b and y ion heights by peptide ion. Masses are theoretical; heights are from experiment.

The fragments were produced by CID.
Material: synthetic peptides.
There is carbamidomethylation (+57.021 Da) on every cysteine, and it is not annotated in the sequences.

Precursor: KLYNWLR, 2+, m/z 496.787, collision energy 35
175.1190	50	y1
242.1863	50	b2
288.2030	30	y2
294.6663	10	y4^2
376.1979	10	y5^2
405.2496	30	b3
432.7400	20	y6^2
474.2823	100	y3
588.3253	170	y4
705.3719	10	b5
751.3886	999	y5
818.4559	60	b6
864.4727	809	y6

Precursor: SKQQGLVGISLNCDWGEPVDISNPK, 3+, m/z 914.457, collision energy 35
358.2085	20	y3
435.2400	60	y8^2
445.2405	60	y4
472.2514	20	b4
556.3271	10	b11^2
558.3246	70	y5
613.3486	20	b12^2
621.3117	30	y11^2
642.3569	70	b6
673.3515	130	y6
678.8251	10	y12^2
693.3639	40	b13^2
741.4254	220	b7
750.8774	50	b14^2
758.8405	50	y13^2
772.4199	30	y7
798.4468	60	b8
815.8619	60	y14^2
843.9171	60	b15^2
869.4727	999	y8
872.4040	130	y15^2
936.9491	150	b17^2
972.4620	50	y17^2
985.4755	20	b18^2
998.5153	140	y9
1000.9727	100	y18^2
1035.0096	20	b19^2
1050.5070	120	y19^2
1055.5367	430	y10
1092.5232	60	b20^2
1107.0490	20	y20^2
1111.6470	70	b11
1135.5597	50	y21^2
1149.0652	60	b21^2
1192.5812	30	b22^2
1199.5890	30	y22^2
1225.6899	30	b12
1241.6161	130	y11
1249.6027	80	b23^2
1263.6183	20	y23^2
1356.6431	50	y12
1385.7206	10	b13
1500.7476	20	b14
1516.6737	30	y13
1630.7166	10	y14
1872.8909	20	b17

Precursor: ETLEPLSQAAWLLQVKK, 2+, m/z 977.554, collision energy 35
374.2762	30	y3
473.2242	30	b4
502.3347	90	y4
615.4188	130	y5
636.3771	50	y11^2
683.3610	40	b6
692.9192	10	y12^2
728.5029	150	y6
741.4456	999	y13^2
770.3931	40	b7
805.9669	100	y14^2
862.5089	150	y15^2
898.4517	30	b8
904.5013	20	b16^2
913.0327	60	y16^2
914.5822	230	y7
969.4888	60	b9
985.6193	100	y8
1040.5259	40	b10
1056.6564	220	y9
1184.7150	120	y10
1226.6052	40	b11
1271.7471	220	y11
1339.6892	40	b12
1384.8311	30	y12
1452.7733	40	b13
1481.8839	619	y13
1580.8319	20	b14
1610.9265	20	y14
1679.9003	30	b15

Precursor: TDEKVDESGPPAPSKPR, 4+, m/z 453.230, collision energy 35
217.0819	190	b2
272.1717	20	y2
283.8362	130	y8^3
292.6794	240	y5^2
302.8434	50	y9^3
328.1979	20	y6^2
331.8541	80	y10^3
344.6610	50	b6^2
346.1245	20	b3
376.7243	140	y7^2
400.2667	50	y3
409.1823	80	b7^2
413.2106	20	y12^3
425.2507	450	y8^2
481.2091	70	b9^2
487.2987	30	y4
488.9317	90	y14^3
497.2774	290	y10^2
529.7355	60	b10^2
531.9459	999	y15^3
561.7988	90	y11^2
570.2882	639	y16^3
573.2878	30	b5
578.2618	20	b11^2
584.3515	200	y5
613.7804	20	b12^2
619.3122	40	y12^2
655.3886	20	y6
668.8464	60	y13^2
688.3148	50	b6
752.4413	80	y7
817.3574	50	b7
818.3967	20	b16^2
961.4109	10	b9

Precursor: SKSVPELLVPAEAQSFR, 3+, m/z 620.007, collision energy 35
216.1343	20	b2
322.1874	40	y2
369.1825	10	y6^2
371.2107	10	b7^2
402.2347	110	b4
409.2194	70	y3
427.7527	210	b8^2
453.2274	999	y8^2
477.2870	619	b9^2
502.7616	150	y9^2
525.8134	20	b10^2
537.2780	60	y4
559.3036	20	y10^2
561.3319	20	b11^2
608.3151	90	y5
661.3718	40	b13^2
725.4010	60	b14^2
728.8934	80	y13^2
737.3577	60	y6
741.4141	50	b7
768.9171	50	b15^2
808.3948	40	y7
821.9436	20	y15^2
842.4512	30	b16^2
854.4982	240	b8
905.4476	999	y8
953.5666	559	b9
1004.5160	30	y9

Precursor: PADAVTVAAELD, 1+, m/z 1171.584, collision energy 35
355.1612	50	b4
454.2296	190	b5
555.2773	90	b6
654.3457	220	b7
718.3618	70	y7
725.3828	280	b8
796.4199	140	b9
925.4625	939	b10
1003.4942	10	y10
1038.5466	999	b11

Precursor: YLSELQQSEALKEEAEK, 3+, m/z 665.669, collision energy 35
277.1547	90	b2
364.1867	10	b3
605.2777	20	y5
606.3134	20	b5
631.3171	70	y11^2
695.3464	60	y12^2
695.8643	80	b12^2
751.8885	70	y13^2
816.4098	60	y14^2
859.9258	470	y15^2
860.4254	999	b15^2
916.4678	70	y16^2
917.4938	30	y8

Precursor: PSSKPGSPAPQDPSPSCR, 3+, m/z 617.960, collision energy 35
185.0921	10	b2
260.1208	20	y4^2
272.1241	10	b3
352.1632	130	y6^2
400.2191	70	b4
405.2112	50	b9^2
409.6767	20	y7^2
422.1816	10	y3
453.7376	20	b10^2
497.2718	30	b5
517.7669	80	b11^2
519.2344	180	y4
522.2324	519	y9^2
554.2933	30	b6
557.7509	40	y10^2
575.2804	719	b12^2
606.2664	210	y5
641.3253	60	b7
649.7933	20	y12^2
667.3228	20	b14^2
703.3192	999	y6
726.8304	160	y14^2
738.3781	20	b8
790.8779	70	y15^2
809.4152	500	b9
818.3461	190	y7
834.3939	100	y16^2
839.3805	10	b17^2
877.9100	80	y17^2
946.4047	30	y8
1034.5265	20	b11
1043.4575	70	y9
1149.5535	90	b12

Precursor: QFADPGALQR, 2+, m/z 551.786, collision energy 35
276.1343	49	b2
303.1775	73	y2
321.1901	390	y6^2
347.1714	49	b3
378.7036	73	y7^2
416.2616	195	y3
462.1983	146	b4
487.2987	49	y4
544.3202	97	y5
641.3729	999	y6
756.3999	97	y7
827.4370	122	y8

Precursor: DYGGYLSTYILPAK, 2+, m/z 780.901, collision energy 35
279.0975	40	b2
315.2027	739	y3
336.1190	30	b3
393.1405	90	b4
428.2867	589	y4
541.3708	160	y5
556.2038	350	b5
641.8557	110	y12^2
669.2878	569	b6
704.4341	200	y6
723.3874	30	y13^2
756.3199	140	b7
805.4818	250	y7
857.3676	80	b8
892.5139	999	y8
1005.5979	799	y9
1020.4309	90	b9
1133.5150	490	b10
1168.6613	140	y10
1225.6827	70	y11
1246.5990	819	b11
1282.7042	220	y12
1343.6519	10	b12
1414.6890	40	b13

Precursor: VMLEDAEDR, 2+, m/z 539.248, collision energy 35
175.1190	20	y1
231.1162	260	b2
290.1459	40	y2
344.2002	80	b3
419.1885	100	y3
424.1932	170	y7^2
473.2428	90	b4
490.2256	150	y4
588.2698	40	b5
605.2526	330	y5
659.3069	20	b6
734.2952	360	y6
788.3495	20	b7
847.3792	999	y7
903.3764	20	b8
978.4197	40	y8

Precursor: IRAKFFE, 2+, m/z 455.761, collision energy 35
148.0604	87	y1
270.1924	87	b2
295.1288	579	y2
308.7001	159	b5^2
341.2296	43	b3
382.2343	999	b6^2
399.2189	43	y6^2
442.1973	72	y3
469.3245	420	b4
616.3929	463	b5
641.3293	101	y5
763.4614	217	b6
797.4304	14	y6

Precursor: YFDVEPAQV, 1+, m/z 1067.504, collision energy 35
414.2347	999	y4
426.1660	40	b3
525.2344	70	b4
543.2773	150	y5
642.3457	60	y6
654.2770	180	b5
751.3297	30	b6
757.3727	60	y7
822.3668	190	b7
904.4411	10	y8
950.4254	829	b8